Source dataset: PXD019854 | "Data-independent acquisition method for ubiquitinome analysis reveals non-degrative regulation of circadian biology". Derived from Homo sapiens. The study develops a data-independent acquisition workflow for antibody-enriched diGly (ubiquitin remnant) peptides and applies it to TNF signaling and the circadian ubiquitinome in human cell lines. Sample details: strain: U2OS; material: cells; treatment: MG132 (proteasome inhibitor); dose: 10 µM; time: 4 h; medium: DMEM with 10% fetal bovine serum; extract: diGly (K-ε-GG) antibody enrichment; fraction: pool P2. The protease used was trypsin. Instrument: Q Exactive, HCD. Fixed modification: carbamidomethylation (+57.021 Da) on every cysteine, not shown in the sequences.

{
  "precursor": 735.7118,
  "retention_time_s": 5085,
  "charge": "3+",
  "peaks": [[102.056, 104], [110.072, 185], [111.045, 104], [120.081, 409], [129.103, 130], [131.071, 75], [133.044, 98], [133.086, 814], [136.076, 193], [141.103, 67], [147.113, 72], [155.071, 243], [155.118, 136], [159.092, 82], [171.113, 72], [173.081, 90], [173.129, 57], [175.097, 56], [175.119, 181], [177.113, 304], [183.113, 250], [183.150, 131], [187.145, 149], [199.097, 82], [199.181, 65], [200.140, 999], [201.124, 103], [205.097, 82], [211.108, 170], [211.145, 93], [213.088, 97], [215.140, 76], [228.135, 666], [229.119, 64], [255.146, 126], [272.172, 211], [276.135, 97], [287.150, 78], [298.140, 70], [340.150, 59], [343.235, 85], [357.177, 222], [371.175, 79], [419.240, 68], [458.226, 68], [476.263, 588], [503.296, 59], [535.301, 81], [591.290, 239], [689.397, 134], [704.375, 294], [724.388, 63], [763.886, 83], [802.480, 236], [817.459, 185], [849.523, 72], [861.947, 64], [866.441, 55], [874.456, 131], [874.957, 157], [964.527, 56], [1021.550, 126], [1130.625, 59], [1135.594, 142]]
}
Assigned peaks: 175.12 [y1]; 272.17 [y2]; 419.24 [y3]; 476.26 [y4]; 591.29 [y5]; 704.38 [y6]; 817.46 [y7]; 964.53 [y8]; 1021.55 [y9]; 1135.59 [y10]; 874.46 [y14(2+)]; 228.14 [b2]; 357.18 [b3]; 458.23 [b4]; 255.15 [y2-NH3]; 211.11 [b2-NH3]; 340.15 [b3-NH3]; 200.14 [a2]; 183.15 [PL-CO internal]; 201.12 [LD-CO internal]; 205.10 [GF internal]; 211.15 [PL internal]; 229.12 [LD internal]; 371.18 [PLC internal]; 102.06 [Imm-E]; 120.08 [Imm-F]; 133.04 [Imm-C(cam)]; 874.96 [y14(2+)+i]
Peptide candidates:
* NLETPLCK(gg)NGFLLDGFPR (0.99)
Elemental formula: C98H153N27O29S | Calculated monoisotopic mass: 2204.1048 Da | Precursor error: +4.0 ppm | Matched intensity: 56% | Residues the ladder does not order: N1-L2, P5-K8
Another precursor seems to contribute: LNLDNVISVSIGAR/2 at m/z 735.92, with 503.30 [y5]; 689.40 [y7]; 802.48 [y8]; 1130.63 [y11]